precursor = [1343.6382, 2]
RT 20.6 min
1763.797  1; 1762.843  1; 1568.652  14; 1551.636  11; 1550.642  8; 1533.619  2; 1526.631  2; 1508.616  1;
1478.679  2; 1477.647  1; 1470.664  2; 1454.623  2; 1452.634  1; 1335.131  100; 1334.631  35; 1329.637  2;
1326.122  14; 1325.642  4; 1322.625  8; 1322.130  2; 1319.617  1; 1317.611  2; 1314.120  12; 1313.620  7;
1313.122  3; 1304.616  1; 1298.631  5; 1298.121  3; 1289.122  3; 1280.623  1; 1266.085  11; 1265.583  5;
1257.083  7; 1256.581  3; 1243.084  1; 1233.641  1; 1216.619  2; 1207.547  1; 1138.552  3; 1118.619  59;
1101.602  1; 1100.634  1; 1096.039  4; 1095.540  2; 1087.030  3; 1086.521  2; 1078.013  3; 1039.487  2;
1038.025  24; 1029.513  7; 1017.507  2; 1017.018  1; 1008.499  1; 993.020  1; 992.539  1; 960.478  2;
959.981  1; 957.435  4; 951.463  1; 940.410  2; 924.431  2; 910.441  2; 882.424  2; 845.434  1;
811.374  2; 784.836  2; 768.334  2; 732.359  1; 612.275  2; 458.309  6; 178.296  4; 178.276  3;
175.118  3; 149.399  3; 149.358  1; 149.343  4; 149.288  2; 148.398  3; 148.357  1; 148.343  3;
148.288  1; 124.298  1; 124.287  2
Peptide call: GYFEDRRPSANC(+57.02)DPYAVTEAIVR (prob. 90%)
Chemical formula: C116H176N34O38S; Error: +0.5 ppm; Bonds covered: 8 of 22; Measured neutral mass: 2685.262 Da; Order not shown by the fragments: G1-E4, P8-C12, P14-E19, A20-V22
Marked peaks:
* 175.12 = y1
* 458.31 = y4
* 1118.62 = y10
* 1233.64 = y11
* 1762.84 = y16
* 959.98 = y17++
* 1038.03 = y18++
* 1095.54 = y19++
* 768.33 = b6
* 924.43 = b7
* 1568.65 = b13
* 784.84 = b13++
* 1256.58 = b22++
* 1101.60 = y10-NH3
* 1216.62 = y11-NH3
* 951.46 = y17-NH3++
* 1029.51 = y18-NH3++
* 1087.03 = y19-NH3++
* 1550.64 = b13-H2O
* 1551.64 = b13-NH3
* 1334.63 = prec-H2O++
* 1335.13 = prec-NH3++
* 960.48 = y17++ isotope
* 1096.04 = y19++ isotope
* 1257.08 = b22++ isotope

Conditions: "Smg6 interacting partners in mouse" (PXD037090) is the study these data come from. Taxon: Mus musculus. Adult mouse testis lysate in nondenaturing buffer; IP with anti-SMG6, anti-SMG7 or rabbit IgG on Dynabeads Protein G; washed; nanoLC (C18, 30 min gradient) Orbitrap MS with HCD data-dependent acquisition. Sample conditions: material: chromatoid body from testis; genotype: Smg6 germ-cell conditional knockout (Ngn3-Cre); extract: DDX4 immunoprecipitation (chromatoid body isolation). Proteolysis was carried out with trypsin. Fragment spectra were generated by HCD and measured on LTQ Orbitrap Elite.